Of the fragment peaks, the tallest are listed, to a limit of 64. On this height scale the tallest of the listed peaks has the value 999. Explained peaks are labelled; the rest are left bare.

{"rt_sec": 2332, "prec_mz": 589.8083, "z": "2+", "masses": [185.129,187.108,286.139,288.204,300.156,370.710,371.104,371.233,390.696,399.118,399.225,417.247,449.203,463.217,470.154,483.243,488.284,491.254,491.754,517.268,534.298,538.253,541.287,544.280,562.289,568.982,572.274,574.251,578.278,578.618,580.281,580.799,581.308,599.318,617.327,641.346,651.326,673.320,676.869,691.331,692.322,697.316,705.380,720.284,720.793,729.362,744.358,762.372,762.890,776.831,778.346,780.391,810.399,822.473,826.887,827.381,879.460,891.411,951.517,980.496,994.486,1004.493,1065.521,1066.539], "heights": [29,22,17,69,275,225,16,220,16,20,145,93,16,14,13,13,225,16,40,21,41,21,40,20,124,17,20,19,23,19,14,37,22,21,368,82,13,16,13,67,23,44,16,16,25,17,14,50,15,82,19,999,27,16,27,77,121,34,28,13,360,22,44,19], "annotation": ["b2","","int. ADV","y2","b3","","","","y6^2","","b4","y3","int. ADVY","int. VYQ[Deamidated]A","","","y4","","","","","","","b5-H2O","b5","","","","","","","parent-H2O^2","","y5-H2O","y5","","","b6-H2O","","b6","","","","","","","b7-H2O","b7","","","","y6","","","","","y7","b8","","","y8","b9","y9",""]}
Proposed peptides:
* LADVYQ[Deamidated]AELR (99%)
Modifications: deamidation on Q6
Monoisotopic mass: 1177.5979 Da
Cleavages seen: 9 of 9
From protein: Glial fibrillary acidic protein (GFAP, P14136)
Protein positions: 112-121
Protein's organism: Homo sapiens
Residues the ladder does not order: none

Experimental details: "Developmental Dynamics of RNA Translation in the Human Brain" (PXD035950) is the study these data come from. Origin (species): Homo sapiens. The sample: material: cerebral cortex; time: adult. Proteolysis: trypsin. Recorded with CID fragmentation (instrument: LTQ Orbitrap Velos).